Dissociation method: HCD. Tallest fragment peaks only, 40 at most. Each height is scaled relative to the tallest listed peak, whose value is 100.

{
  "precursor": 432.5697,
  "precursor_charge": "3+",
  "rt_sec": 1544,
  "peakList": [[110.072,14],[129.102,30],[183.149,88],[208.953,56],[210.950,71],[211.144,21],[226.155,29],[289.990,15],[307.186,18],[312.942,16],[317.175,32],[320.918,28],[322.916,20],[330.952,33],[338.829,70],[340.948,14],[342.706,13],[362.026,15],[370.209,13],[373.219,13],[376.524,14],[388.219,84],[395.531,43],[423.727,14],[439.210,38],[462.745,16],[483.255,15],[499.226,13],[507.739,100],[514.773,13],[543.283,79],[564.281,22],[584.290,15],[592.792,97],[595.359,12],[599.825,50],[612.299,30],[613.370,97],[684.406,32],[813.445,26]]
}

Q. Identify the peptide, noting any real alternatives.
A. PLGSQEAPKPSGK
Estimated confidence: very strong

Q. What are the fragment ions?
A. y1-H2O+ 129.102, a2+ 183.149, b2+ 211.144, internal-PK 226.155, y6++ 307.186, y7++ 342.706, y4-H2O+ 370.209, y4+ 388.219, y9-NH3++ 462.745, b5+ 483.255, y10++ 514.773, y11++ 543.283, y6-H2O+ 595.359, y12++ 599.825, b6+ 612.299, y6+ 613.370, y7+ 684.406, y8+ 813.445

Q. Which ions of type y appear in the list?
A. y4, y6, y7, y8, y10, y11 and y12.

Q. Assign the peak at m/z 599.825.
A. At m/z 599.825 the ion is y12++, which denotes the last 12 residues (LGSQEAPKPSGK), charge 2+.